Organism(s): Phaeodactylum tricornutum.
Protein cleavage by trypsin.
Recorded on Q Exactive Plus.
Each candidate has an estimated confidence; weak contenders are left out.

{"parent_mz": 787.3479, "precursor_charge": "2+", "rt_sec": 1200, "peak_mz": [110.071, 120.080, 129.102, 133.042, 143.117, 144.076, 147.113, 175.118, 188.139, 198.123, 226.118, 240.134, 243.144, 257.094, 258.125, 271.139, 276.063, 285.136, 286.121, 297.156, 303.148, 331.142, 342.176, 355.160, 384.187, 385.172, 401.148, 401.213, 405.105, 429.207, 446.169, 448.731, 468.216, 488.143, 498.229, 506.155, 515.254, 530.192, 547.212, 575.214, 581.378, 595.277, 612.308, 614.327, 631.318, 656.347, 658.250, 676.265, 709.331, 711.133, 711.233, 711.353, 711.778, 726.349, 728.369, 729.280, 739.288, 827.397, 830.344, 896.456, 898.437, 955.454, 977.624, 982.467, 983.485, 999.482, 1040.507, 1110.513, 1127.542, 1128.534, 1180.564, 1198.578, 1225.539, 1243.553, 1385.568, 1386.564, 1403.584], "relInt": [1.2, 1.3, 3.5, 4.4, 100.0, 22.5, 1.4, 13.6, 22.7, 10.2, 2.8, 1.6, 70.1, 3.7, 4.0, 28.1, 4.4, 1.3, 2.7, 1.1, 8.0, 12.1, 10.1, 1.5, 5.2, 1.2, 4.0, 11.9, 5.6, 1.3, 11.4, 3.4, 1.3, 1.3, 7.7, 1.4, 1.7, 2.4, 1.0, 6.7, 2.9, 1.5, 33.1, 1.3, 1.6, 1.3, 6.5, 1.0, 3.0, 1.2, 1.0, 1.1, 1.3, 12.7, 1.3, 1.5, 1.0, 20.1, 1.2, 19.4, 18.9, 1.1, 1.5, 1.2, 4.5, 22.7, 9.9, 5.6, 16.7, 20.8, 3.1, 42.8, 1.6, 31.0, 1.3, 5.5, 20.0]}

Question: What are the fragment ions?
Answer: 175.12 (y1 +R); 401.21 (y3 +PE); 515.25 (y4 +N); 612.31 (y5 +P); 726.35 (y6 +N); 827.40 (y7 +T); 898.44 (y8 +A); 999.48 (y9 +T); 1128.53 (y10 +E); 1243.55 (y11 +D); 1403.58 (y12 +C[+57.0215]); 331.14 (b2 +[+57.0215]-LC[+57.0215]); 446.17 (b3 +D); 575.21 (b4 +E); 676.27 (b5 +T); 384.19 (y3-NH3); 498.23 (y4-NH3); 595.28 (y5-NH3); 709.33 (y6-NH3); 1110.51 (y10-H2O); 1225.54 (y11-H2O); 1385.57 (y12-H2O); 1386.56 (y12-NH3); 658.25 (b5-H2O); 729.28 (b6-H2O); 143.12 (a1); 303.15 (a2); 276.06 (internal C[+57.0215]D); 405.11 (internal C[+57.0215]DE); 506.16 (internal C[+57.0215]DET); 133.04 (C(cam) immonium)

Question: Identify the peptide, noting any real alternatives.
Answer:
- [+57.0215]-LC[+57.0215]DETATNPNPER (confidence 0.85)

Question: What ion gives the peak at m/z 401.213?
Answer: The ion observed at m/z 401.213 is y3. It represents the last 3 residues (PER), charge 1+.

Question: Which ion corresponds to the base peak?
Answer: At m/z 143.117: a1, corresponding to the first residue (L), charge 1+, minus CO.

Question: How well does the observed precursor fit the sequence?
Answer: Calc. m/z 787.3492, error -1.6 ppm.